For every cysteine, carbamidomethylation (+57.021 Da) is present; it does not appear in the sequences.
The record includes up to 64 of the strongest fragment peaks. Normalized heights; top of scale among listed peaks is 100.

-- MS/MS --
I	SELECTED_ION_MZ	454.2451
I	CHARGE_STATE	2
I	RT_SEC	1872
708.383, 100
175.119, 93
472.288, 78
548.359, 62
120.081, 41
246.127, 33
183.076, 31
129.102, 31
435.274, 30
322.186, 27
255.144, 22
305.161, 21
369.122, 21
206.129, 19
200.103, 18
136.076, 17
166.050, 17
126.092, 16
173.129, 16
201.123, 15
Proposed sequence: AQCIIFR
Reliability: almost certain, 99%
Not ruled out: -
Modifications: only the fixed ones | Error: +1.2 ppm | Backbone bonds with an ion: 5 of 6 | Neutral mass: 906.476 Da
Peak identities:
175.119 y1
322.186 y2
435.274 y3
548.359 y4
708.383 y5
200.103 b2
305.161 y2-NH3
183.076 b2-NH3
120.081 F immonium

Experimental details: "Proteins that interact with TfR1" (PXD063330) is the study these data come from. Sample organism: Homo sapiens. Proteins were cut into peptides with trypsin. Instrument: Q Exactive (fragmentation by HCD).